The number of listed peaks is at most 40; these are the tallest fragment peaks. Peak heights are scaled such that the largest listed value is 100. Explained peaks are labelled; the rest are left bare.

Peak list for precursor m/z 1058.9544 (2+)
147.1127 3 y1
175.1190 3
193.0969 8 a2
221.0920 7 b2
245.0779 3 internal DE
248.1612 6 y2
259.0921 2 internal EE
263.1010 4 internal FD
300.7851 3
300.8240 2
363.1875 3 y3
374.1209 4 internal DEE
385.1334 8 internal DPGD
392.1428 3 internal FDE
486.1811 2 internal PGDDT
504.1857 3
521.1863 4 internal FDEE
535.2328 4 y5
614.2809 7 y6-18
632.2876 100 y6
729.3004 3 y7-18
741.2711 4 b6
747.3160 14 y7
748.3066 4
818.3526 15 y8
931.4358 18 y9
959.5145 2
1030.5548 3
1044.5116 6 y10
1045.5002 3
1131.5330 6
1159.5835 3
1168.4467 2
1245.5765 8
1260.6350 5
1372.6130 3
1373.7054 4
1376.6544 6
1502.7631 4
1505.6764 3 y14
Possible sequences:
1. GYFDEEMNSILADPGDDTK (prob. 99%)
Elemental formula: C90H133N21O36S | Calculated monoisotopic mass: 2115.8943 Da | Precursor error: -0.0 ppm | Explained intensity: 78% | Backbone bonds with an ion: 12 of 18 | Protein: Epiplakin 1 (Eppk1, A0A8I6AHY5) | Organism: Rattus norvegicus | Observed mass: 2115.894 Da

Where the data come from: The origin of the sample is Rattus norvegicus. Sample details: strain: Sprague-Dawley; material: liver; treatment: disulfiram; dose: 100 mg/kg body weight; medium: standard diet; time: 12 weeks. enzyme=trypsin. Instrument used: Q Exactive. Fragmentation used: HCD.